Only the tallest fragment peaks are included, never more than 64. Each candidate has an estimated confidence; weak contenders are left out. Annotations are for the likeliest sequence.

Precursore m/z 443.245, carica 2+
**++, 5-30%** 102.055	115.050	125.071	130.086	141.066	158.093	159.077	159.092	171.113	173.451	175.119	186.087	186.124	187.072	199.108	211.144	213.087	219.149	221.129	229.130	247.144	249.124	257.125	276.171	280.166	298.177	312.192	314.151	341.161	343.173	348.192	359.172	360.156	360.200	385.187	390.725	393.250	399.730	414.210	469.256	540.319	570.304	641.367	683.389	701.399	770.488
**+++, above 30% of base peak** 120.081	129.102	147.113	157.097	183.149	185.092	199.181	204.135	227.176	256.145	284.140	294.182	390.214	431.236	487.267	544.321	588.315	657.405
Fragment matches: 147.113 (y1) | 204.135 (y2) | 390.214 (y3) | 487.267 (y4) | 588.315 (y5) | 701.399 (y6) | 399.730 (y7++) | 185.092 (b2) | 298.177 (b3) | 129.102 (y1-H2O) | 130.086 (y1-NH3) | 186.124 (y2-H2O) | 469.256 (y4-H2O) | 570.304 (y5-H2O) | 683.389 (y6-H2O) | 390.725 (y7-H2O++) | 280.166 (b3-H2O) | 157.097 (a2) | 294.182 (internal PLT-H2O) | 312.192 (internal PLT) | 341.161 (internal PWG) | 385.187 (internal TPW) | 159.092 (immonium W)
Proposed sequence: SPLTPWGK
Estimated probability: 0.99
Alternatives: -
Theoretical neutral mass: 884.4756 Da
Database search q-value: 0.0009
From protein: Large ribosomal subunit protein uL2 (rplB, Q8RIF8)

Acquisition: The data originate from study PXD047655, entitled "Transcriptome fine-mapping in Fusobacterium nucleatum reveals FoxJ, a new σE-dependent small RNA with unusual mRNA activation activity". The analysed material came from Fusobacterium nucleatum subsp. nucleatum ATCC 23726. Protease for the digest: trypsin. The fragmentation method was HCD, and the measurements were made on Orbitrap Fusion.